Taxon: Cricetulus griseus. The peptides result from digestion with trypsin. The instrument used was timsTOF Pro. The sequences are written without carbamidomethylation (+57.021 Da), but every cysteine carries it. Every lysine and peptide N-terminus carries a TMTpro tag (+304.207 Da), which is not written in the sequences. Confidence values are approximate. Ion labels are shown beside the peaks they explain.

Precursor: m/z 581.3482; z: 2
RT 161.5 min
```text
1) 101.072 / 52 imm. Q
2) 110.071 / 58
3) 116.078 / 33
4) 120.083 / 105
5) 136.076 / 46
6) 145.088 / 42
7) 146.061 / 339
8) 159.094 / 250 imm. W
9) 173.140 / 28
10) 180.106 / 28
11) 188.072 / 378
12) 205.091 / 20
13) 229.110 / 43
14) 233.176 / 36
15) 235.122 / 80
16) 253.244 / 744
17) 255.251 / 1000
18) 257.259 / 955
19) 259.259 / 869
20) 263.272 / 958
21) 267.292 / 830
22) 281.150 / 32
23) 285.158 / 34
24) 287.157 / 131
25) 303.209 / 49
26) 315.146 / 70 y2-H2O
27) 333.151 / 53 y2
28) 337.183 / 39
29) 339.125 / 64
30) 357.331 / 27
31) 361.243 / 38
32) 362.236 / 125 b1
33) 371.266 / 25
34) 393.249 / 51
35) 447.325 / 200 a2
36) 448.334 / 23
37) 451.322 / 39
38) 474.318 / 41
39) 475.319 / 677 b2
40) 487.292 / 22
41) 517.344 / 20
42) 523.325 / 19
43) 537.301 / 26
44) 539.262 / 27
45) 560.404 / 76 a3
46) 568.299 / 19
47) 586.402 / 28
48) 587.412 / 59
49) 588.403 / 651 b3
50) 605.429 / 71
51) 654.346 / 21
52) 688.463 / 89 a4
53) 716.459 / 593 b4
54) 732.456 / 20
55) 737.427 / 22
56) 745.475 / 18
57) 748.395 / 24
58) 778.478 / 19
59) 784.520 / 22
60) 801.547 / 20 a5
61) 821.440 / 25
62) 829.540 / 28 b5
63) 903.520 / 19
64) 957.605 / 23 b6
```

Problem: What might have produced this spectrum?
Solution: GLLQLQW
Match confidence: very strong, 98%
Lower-ranked matches: none